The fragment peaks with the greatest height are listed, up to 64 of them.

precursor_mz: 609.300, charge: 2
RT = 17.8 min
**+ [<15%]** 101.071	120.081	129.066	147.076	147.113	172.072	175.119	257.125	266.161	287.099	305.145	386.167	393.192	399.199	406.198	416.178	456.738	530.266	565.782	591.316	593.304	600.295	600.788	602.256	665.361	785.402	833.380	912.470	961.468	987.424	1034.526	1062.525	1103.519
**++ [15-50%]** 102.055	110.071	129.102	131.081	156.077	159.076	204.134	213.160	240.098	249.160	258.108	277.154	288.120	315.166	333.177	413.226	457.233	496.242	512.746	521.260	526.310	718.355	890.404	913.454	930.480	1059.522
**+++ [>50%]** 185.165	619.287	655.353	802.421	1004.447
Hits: {"SAEQFEIRTH": "99%"}
Mods: none
Backbone bonds with an ion: 9 of 9
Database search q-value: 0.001
From protein: Small ribosomal subunit protein uS10 (rpsJ, B2UMU1)
Protein positions: 61-70
Precursor neutral mass: 1216.585 Da
Termini: one end was not made by the enzyme
Peak identities: y6 at 802.421 | y5 at 655.353 | b2 at 159.076 | y7 at 930.480 | a2 at 131.081 | y4 at 526.310 | y7-NH3++ at 457.233 | y3 at 413.226 | y1 at 156.077 | y8-H2O++ at 521.260 | y8 at 1059.522 | b3 at 288.120 | imm(E) at 102.055 | y7-NH3 at 913.454 | internal EQ-H2O at 240.098 | imm(H) at 110.071 | internal EQ at 258.108 | y7-H2O++ at 456.738 | y8++ at 530.266 | imm(Q) at 101.071 | b4 at 416.178 | precursor-H2O++ at 600.295 | y2 at 257.125 | b8 at 961.468 | precursor-NH3++ at 600.788 | y9++ at 565.782 | imm(F) at 120.081 | y7-H2O at 912.470 | a9 at 1034.526 | b9 at 1062.525 | y6-NH3 at 785.402

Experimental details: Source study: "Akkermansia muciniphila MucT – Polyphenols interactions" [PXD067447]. organism=Akkermansia muciniphila ATCC BAA-835. Recorded for this sample: strain: MucT (ATCC BAA-835); material: cells; medium: basal medium; treatment: vehicle control; time: 12 h. The protein sample was treated with trypsin for digestion. Spectra were acquired by HCD fragmentation; the instrument was Orbitrap Exploris 480.